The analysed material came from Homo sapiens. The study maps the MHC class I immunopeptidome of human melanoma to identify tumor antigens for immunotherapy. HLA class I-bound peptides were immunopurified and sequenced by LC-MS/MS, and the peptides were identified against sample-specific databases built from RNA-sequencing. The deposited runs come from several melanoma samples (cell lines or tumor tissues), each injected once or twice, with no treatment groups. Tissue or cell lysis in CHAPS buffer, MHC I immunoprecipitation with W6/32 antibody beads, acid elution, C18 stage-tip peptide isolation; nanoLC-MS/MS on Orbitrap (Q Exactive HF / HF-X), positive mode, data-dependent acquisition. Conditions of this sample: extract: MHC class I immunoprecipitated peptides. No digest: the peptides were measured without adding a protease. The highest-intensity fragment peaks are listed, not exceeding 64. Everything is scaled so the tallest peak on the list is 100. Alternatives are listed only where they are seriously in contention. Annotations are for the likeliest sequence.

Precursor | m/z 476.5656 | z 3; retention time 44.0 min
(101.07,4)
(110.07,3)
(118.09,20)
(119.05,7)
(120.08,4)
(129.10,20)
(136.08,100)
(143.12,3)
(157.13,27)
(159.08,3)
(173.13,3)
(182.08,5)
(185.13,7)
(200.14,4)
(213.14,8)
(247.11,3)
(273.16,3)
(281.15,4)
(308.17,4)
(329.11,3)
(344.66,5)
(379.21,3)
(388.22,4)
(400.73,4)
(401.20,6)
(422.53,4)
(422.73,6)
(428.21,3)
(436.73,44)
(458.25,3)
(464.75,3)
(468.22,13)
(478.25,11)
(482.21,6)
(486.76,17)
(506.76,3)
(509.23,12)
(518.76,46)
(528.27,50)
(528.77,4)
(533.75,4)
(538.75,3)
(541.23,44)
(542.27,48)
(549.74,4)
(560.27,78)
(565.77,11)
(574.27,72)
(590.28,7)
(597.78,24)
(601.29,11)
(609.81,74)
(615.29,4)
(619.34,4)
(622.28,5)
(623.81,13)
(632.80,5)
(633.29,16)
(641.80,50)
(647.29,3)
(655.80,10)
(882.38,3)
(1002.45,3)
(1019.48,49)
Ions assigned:
136.08,imm Y
574.27,b9^2
1019.48,b8
436.73,b7^2
157.13,a2
118.09,y1
655.80,b10^2
185.13,b2
590.28,y9-CH4SO^2
622.28,y9^2
281.15,y2
101.07,imm Q
647.29,b10-NH3^2
428.21,b7-NH3^2
379.21,b6^2
1002.45,b8-NH3
Possible peptides:
#1 ALMRERDM[Oxidation]QYV - 0.95
Formula: C59H98N18O19S2
Precursor mass error: +3.7 ppm
Intensity explained: 35%
Cleavages seen: 6 of 10
From protein: Cytoplasmic 60S subunit biogenesis factor ZNF622 (ZNF622, Q969S3)
Position in protein: 438-448
Observed mass: 1426.675 Da